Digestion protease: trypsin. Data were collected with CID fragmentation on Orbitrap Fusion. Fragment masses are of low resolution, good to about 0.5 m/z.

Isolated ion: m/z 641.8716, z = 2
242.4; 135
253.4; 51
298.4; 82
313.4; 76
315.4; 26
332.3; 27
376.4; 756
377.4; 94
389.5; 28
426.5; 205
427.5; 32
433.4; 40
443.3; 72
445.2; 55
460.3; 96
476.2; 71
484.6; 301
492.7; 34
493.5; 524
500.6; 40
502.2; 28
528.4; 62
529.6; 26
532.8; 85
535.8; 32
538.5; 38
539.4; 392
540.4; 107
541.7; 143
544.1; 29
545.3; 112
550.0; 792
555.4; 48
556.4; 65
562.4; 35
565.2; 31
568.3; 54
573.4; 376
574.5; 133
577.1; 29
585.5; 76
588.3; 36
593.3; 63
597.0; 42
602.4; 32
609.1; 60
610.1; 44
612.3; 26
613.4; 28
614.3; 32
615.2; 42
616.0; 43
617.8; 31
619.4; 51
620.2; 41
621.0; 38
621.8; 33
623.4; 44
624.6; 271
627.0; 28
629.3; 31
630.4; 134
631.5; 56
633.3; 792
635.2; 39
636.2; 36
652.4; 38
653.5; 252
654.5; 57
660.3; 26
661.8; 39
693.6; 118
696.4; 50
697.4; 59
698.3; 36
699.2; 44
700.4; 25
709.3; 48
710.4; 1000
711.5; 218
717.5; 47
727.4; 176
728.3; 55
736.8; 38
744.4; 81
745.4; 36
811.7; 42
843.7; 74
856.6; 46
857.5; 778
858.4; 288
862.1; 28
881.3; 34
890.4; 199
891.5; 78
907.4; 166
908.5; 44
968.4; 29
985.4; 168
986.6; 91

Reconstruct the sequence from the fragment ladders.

A neutral mass of 1281.729 Da follows from the precursor at m/z 641.8716 with charge 2+.

y ladder as read from the C-terminus, with water plus a proton (19.018) as the base:
y1 376.4: +357.4 = K(+229.16)
y2 539.4: +163.0 = Y
y3 653.5: +114.1 = N
y4 710.4: +56.9 = G
y5 857.5: +147.1 = F
y6 985.4: +127.9 = Q
Remainder from the last y ion to MH+: 297.3 = possibly C(+57.02) + H (order not shown)

b ions: N-terminus first, starting mass one proton (1.007):
b? 298.4: +297.4 = possibly C(+57.02) + H (order not shown)
b? 426.5: +128.1 = Q
b? 573.4: +146.9 = F
b? 630.4: +57.0 = G
b? 744.4: +114.0 = N
b? 907.4: +163.0 = Y
Beyond the last b ion, up to the whole peptide (MH+, less water): 357.3 = K(+229.16)

Putting the steps together: [297.4]QFGNYK(+229.16). This is not a full sequence.

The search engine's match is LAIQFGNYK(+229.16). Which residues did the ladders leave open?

- LAI: calculated 297.205, observed 297.4
Peptide mass: 1281.728 Da (calculated).

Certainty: 99%
Labelled peaks: b3 = 298.4, y1 = 376.4, y1 13C = 377.4, b4 = 426.5, b4 13C = 427.5, y6^2+ = 493.5, y2 = 539.4, y2 13C = 540.4, y7^2+ = 550.0, b5-18 = 555.4, b5-17 = 556.4, b5 = 573.4, b5 13C = 574.5, b6-17 = 613.4, b6 = 630.4, b6 13C = 631.5, precursor-18^2+ = 633.3, y3 = 653.5, y3 13C = 654.5, y4 = 710.4, y4 13C = 711.5, b7-17 = 727.4, b7-17 13C = 728.3, b7 = 744.4, b7 13C = 745.4, y5 = 857.5, y5 13C = 858.4, b8-17 = 890.4, b8-17 13C = 891.5, b8 = 907.4, b8 13C = 908.5, y6 = 985.4, y6 13C = 986.6